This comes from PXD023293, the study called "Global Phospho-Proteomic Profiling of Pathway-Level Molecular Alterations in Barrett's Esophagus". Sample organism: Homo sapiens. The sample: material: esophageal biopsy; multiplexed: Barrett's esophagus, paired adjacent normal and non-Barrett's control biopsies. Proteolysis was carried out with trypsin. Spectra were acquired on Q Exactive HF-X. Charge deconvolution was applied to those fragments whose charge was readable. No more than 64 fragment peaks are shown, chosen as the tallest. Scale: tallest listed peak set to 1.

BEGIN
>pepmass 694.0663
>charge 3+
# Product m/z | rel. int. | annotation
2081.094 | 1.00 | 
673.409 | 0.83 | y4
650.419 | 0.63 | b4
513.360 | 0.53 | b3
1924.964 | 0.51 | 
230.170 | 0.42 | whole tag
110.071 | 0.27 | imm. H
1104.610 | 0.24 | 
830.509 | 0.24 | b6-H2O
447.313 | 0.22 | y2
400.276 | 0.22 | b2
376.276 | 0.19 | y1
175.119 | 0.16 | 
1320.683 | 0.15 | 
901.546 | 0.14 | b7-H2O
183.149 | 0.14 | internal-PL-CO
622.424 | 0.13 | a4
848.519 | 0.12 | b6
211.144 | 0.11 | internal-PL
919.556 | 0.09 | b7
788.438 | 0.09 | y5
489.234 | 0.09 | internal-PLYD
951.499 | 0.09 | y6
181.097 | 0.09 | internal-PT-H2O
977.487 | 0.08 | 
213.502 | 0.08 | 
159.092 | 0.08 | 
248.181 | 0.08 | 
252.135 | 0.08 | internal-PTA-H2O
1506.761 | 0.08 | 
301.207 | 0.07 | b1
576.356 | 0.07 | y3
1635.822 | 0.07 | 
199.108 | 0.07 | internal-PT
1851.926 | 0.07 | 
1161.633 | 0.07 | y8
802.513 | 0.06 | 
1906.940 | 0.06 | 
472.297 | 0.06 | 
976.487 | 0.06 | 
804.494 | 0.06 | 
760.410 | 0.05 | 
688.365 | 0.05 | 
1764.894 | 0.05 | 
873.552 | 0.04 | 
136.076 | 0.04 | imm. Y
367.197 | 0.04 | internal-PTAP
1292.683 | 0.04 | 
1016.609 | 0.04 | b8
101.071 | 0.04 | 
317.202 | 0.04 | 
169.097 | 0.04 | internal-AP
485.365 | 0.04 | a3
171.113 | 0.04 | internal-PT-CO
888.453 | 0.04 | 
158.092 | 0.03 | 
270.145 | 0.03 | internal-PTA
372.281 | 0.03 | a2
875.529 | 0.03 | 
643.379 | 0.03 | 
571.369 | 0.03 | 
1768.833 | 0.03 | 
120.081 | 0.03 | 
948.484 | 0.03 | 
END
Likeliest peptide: [+229.1629]-AVLHPTAPLYDPEAK[+229.1629]
Certainty: 99%
Alternative assignments: n/a
Modified residues: a TMT 6/10/11-plex tag on the N-terminus and a TMT 6/10/11-plex tag on K15
Molecular formula: C91[13C]8H156N20[15N]2O26
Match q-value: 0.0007
Protein match: Mitochondrial Rho GTPase 2 (RHOT2, Q8IXI1)
Neutral mass: 2079.177 Da